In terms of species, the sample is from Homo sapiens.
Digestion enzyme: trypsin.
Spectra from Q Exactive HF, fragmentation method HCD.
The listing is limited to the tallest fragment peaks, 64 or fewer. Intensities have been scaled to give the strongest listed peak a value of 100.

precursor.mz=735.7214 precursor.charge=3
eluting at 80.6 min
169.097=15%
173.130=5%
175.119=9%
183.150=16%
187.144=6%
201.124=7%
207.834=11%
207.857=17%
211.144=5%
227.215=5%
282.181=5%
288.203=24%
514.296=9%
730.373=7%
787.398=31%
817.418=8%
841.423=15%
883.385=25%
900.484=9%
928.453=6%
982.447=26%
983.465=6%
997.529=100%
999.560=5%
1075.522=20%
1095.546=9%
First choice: M(+15.99)KDSYIEVLLPLGSEPELR (high, 99%)
Modified residues: oxidation on M1; Elemental formula: C98H161N23O32S; Monoisotopic mass: 2204.1399 Da; Error: +1.1 ppm; Matched intensity: 67%; Bonds covered: 10 of 18; Source protein: Acyl-coenzyme A thioesterase 9, mitochondrial (ACOT9, Q9Y305); Residues: 83-101; Protein's organism: Homo sapiens; Observed mass: 2204.142 Da; Order not fixed by the main ion series: M1-E7, S14-E15, P16-E17
Annotation: 175.12 (y1+); 288.20 (y2+); 514.30 (y4+); 730.37 (y6+); 787.40 (y7+); 900.48 (y8+); 997.53 (y9+); 883.39 (b7+); 982.45 (b8+); 1095.55 (b9+); 183.15 (LP-CO internal); 211.14 (LP internal)